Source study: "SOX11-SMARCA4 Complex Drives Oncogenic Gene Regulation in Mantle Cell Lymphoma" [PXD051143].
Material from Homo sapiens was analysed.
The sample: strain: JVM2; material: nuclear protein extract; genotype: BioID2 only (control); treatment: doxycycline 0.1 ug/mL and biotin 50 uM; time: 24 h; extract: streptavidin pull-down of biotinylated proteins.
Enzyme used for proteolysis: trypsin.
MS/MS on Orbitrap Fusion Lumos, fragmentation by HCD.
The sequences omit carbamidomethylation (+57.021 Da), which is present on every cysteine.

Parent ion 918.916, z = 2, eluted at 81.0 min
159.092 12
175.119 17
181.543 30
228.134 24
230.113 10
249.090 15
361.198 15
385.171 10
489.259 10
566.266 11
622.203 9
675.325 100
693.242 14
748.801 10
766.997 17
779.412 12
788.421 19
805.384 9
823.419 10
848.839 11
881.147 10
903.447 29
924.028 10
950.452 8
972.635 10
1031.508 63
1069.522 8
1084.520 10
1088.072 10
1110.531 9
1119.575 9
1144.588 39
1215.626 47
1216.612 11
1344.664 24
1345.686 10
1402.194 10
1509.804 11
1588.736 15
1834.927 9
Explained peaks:
175.119,y1 +R
361.198,y2 +W
489.259,y3 +Q
788.421,y5 +LW
903.447,y6 +D
1031.508,y7 +Q
1144.588,y8 +I
1215.626,y9 +A
1344.664,y10 +E
1588.736,y12 +DQ[Deamidated]
249.090,b2 +M[Oxidation]T
622.203,b5 +DQ[Deamidated]E
693.242,b6 +A
159.092,imm W
Ranking:
  M[Oxidation]TDQ[Deamidated]EAIQDLWQWR: 0.98
Modified residues: oxidation on M1 and deamidation on Q4
Chemical formula: C80H117N21O27S
Calculated monoisotopic mass: 1835.8148 Da
Matched intensity: 46%
Cleavages seen: 10 of 13
Source protein: Nucleophosmin (NPM1, P06748)
Residues: 278-291
Protein's organism: Homo sapiens